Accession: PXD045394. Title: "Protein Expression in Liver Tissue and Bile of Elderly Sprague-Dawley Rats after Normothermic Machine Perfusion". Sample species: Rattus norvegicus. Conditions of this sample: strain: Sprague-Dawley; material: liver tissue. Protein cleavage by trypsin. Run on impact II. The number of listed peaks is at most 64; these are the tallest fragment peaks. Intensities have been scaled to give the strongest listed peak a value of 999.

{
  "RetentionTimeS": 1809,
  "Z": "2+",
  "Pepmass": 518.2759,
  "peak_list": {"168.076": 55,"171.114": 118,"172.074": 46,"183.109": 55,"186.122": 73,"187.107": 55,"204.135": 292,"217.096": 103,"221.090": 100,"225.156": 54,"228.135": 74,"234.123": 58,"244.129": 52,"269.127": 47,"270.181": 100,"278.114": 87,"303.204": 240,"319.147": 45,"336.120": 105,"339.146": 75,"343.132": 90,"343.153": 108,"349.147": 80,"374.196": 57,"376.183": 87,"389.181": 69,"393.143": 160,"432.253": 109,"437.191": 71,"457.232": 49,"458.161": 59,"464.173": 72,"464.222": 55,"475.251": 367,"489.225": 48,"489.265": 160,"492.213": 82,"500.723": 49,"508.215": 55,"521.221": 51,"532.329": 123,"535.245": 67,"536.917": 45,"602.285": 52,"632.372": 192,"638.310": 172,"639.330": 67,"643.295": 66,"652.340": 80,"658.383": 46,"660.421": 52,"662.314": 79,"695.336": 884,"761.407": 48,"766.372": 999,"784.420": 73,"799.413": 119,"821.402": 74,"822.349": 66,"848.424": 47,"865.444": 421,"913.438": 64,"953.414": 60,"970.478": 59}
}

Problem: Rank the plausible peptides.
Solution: AVVAGYGDVGK
Posterior probability: 99%
Runners-up: none

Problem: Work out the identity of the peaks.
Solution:
y8 766.372
y7 695.336
y9 865.444
y5 475.251
y2 204.135
y3 303.204
y6 638.310
internal GYGD 393.143
b2 171.114
internal YGD 336.120
internal GY 221.090
b3 270.181
internal GYG 278.114
internal VAG 228.135
y2-H2O 186.122
y2-NH3 187.107
y9-NH3 848.424

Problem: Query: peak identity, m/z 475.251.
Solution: The annotation at m/z 475.251 is y5, which stands for the last 5 residues (GDVGK), charge 1+.